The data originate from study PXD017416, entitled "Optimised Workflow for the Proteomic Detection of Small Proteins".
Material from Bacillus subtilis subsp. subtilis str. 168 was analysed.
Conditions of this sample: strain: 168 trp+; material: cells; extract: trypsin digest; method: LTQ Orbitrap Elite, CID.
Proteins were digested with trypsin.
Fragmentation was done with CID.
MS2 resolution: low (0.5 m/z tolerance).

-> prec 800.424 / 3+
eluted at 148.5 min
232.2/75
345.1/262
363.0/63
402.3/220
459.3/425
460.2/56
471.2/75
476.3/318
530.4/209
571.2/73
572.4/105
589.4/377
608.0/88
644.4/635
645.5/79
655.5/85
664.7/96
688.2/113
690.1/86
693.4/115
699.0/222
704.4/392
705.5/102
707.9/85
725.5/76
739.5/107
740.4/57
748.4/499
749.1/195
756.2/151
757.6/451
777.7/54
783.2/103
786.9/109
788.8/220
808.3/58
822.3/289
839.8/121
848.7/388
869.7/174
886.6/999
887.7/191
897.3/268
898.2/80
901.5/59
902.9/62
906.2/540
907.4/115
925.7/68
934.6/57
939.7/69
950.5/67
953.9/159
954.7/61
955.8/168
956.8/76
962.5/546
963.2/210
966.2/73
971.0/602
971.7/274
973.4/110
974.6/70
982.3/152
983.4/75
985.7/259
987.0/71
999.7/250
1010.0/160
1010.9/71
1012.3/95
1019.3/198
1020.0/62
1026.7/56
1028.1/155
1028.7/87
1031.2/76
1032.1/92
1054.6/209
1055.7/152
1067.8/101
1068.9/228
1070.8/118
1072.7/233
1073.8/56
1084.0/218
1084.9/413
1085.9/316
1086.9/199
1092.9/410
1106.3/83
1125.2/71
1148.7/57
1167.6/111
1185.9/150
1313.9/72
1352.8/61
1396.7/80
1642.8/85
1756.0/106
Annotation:
mz,ion
232.2,y2 +GR
402.3,y4 +GI
459.3,y5 +G
530.4,y6 +A
644.4,y7 +N
886.6,y9 +EI
985.7,y10 +V
608.0,y12^2 +QT
664.7,y13^2 +I
848.7,y17^2
906.2,y18^2 +D
962.5,y19^2 +I
1092.9,y21^2 +FI
476.3,b4
589.4,b5 +I
704.4,b6 +D
973.4,b9 +PDG
1072.7,b10 +V
1313.9,b12 +IQ
707.9,b13^2 +T
1642.8,b15 +VE
822.3,b15^2
1756.0,b16 +I
971.0,b18^2 +NA
999.7,b19^2 +G
1028.1,b20^2 +G
1084.9,b21^2 +I
739.5,y8-H2O
655.5,y13-H2O^2
1054.6,b10-H2O
1167.6,b11-H2O
699.0,b13-H2O^2
748.4,b14-H2O^2
869.7,b16-H2O^2
345.1,y3 or b3-H2O
757.6,y8 or b14^2
1019.3,y20^2 or b20-H2O^2
460.2,y5 iso1
645.5,y7 iso1
705.5,b6 iso1
740.4,y8-H2O iso1
887.7,y9 iso1
1055.7,b10-H2O iso1
1073.8,b10 iso1
Top hit: [Carbamidomethyl]-GTFIIDPDGVIQTVEINAGGIGR (confidence 55%)
Neutral mass: 2398.250 Da